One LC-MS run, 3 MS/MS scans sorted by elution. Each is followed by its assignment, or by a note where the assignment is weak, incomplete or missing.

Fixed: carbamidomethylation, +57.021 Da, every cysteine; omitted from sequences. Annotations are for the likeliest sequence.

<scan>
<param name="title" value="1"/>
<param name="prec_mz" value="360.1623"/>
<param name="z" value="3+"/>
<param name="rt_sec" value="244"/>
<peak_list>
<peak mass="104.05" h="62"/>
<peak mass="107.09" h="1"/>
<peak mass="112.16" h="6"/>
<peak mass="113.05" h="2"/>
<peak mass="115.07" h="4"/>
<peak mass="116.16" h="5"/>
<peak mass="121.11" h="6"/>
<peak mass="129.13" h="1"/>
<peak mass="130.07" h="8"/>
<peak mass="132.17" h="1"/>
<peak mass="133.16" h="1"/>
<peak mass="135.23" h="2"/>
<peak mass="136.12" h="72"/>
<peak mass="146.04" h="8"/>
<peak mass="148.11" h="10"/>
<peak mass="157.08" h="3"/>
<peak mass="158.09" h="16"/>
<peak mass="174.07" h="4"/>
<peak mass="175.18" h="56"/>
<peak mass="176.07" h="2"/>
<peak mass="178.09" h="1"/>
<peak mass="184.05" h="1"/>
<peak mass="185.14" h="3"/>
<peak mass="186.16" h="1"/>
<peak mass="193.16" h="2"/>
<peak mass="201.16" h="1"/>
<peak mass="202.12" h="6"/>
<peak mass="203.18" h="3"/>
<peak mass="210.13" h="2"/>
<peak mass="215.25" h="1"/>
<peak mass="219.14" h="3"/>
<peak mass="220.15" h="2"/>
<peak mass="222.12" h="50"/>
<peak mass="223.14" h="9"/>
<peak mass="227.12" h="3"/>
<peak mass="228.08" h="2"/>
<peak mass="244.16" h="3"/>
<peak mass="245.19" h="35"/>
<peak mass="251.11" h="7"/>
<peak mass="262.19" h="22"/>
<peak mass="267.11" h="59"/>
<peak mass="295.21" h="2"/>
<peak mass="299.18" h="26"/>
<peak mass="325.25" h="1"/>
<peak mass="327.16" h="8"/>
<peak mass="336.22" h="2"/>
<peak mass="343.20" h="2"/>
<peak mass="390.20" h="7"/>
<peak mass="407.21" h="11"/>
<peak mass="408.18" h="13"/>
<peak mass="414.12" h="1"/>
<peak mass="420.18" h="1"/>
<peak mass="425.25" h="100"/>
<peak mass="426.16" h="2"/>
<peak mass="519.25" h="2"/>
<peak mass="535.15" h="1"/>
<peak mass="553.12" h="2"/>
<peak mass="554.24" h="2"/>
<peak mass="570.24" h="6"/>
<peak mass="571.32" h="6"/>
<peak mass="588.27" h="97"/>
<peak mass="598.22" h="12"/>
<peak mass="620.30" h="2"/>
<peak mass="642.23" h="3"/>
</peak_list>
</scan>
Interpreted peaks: none made
Putative peptide: no reliable match

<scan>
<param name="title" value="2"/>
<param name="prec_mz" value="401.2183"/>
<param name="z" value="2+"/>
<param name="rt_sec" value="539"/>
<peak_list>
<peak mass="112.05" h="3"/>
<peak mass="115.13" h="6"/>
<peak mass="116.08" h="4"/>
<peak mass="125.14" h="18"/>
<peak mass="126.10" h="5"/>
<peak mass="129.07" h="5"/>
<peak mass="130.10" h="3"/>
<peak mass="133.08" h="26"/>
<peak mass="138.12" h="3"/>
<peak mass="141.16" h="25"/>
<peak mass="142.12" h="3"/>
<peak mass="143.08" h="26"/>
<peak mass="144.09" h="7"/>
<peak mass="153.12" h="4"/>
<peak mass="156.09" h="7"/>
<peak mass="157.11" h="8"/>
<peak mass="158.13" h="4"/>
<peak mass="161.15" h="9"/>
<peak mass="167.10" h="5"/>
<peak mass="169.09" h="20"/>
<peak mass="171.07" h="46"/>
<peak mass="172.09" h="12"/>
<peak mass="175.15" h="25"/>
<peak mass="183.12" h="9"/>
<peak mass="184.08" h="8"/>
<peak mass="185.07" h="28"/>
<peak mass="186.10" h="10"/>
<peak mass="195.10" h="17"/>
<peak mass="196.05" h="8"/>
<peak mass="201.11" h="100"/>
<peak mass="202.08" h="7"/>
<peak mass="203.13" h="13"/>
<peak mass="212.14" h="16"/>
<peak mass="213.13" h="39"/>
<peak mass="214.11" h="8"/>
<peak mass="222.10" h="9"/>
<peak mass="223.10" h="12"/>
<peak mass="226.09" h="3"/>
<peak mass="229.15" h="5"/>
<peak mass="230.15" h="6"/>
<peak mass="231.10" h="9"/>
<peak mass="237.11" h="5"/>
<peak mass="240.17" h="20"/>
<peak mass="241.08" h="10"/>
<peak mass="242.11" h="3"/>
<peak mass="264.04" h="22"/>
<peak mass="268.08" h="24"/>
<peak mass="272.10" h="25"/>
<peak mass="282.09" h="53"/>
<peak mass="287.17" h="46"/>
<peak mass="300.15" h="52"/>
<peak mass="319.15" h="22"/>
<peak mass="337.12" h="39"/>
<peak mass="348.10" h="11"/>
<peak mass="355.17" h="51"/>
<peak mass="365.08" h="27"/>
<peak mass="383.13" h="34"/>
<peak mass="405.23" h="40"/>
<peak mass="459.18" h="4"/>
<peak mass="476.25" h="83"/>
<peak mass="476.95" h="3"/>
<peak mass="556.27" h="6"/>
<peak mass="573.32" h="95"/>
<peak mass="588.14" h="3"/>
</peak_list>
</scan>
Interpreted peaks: none made
Putative peptide: not identified

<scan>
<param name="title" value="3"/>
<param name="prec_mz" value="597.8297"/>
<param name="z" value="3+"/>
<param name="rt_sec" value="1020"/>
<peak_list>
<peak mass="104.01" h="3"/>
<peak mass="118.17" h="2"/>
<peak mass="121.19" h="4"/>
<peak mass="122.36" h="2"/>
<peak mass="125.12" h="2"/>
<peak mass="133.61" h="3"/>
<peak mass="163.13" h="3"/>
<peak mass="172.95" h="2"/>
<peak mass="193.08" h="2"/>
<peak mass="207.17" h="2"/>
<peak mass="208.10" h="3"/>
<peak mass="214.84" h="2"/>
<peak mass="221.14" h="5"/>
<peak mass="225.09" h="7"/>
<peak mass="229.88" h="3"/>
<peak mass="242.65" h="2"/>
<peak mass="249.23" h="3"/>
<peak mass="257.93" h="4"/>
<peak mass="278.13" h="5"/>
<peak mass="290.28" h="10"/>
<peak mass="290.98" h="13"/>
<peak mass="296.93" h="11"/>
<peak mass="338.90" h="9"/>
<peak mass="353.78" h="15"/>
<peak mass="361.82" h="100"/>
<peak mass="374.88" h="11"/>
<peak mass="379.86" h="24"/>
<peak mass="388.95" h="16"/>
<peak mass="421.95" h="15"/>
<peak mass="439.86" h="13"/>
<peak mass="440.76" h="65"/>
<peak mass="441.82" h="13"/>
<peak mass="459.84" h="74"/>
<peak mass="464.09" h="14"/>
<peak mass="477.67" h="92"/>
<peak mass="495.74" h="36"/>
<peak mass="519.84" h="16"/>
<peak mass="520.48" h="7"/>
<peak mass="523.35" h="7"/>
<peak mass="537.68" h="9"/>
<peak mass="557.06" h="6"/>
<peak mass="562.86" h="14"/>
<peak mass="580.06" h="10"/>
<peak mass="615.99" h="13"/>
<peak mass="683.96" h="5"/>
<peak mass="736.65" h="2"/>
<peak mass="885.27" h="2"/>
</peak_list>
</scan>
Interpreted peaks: none made
Putative peptide: unassigned

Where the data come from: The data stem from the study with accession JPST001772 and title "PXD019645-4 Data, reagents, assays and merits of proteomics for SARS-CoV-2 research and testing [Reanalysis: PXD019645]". For digestion, trypsin was used. These spectra were measured on Orbitrap Fusion Lumos. Fragment tolerance: 0.5 m/z.